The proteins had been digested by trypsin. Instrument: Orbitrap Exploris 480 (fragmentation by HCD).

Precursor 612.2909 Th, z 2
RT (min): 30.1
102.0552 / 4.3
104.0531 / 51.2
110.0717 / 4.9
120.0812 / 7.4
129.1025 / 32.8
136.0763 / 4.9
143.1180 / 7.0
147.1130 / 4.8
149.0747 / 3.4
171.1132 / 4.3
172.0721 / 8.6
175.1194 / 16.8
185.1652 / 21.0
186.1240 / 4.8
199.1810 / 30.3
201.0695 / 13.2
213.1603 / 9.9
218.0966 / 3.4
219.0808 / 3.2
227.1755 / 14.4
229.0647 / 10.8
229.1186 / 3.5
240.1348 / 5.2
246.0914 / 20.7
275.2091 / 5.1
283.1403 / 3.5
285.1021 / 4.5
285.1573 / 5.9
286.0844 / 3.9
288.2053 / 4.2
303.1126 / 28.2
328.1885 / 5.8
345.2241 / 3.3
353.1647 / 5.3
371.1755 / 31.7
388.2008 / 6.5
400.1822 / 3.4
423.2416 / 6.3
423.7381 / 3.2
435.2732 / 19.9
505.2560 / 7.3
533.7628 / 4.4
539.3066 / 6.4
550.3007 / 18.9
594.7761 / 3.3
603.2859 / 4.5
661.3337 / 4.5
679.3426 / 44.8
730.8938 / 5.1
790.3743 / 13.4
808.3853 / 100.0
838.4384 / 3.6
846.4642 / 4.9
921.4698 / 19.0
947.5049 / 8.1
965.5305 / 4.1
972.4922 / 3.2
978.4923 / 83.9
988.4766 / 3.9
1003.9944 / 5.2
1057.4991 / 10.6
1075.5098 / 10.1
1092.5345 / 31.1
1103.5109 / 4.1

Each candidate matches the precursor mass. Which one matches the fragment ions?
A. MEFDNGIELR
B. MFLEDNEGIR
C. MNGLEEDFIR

C, MNGLEEDFIR. A count of matched b and y ions gives 3 for A, 4 for B and 11 for C.

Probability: 99%
Peak identities:
| m/z | ion |
|---|---|
| 102.0552 | E immonium |
| 104.0531 | M immonium |
| 120.0812 | F immonium |
| 143.1180 | internal GL-CO |
| 171.1132 | internal GL |
| 172.0721 | internal NG |
| 175.1194 | y1 |
| 218.0966 | a2 |
| 229.0647 | b2-NH3 |
| 246.0914 | b2 |
| 285.1021 | b3-H2O |
| 285.1573 | internal NGL |
| 286.0844 | b3-NH3 |
| 288.2053 | y2 |
| 303.1126 | b3 |
| 435.2732 | y3 |
| 550.3007 | y4 |
| 603.2859 | prec-H2O²⁺ |
| 661.3337 | y5-H2O |
| 679.3426 | y5 |
| 790.3743 | y6-H2O |
| 808.3853 | y6 |
| 921.4698 | y7 |
| 978.4923 | y8 |
| 1075.5098 | y9-NH3 |
| 1092.5345 | y9 |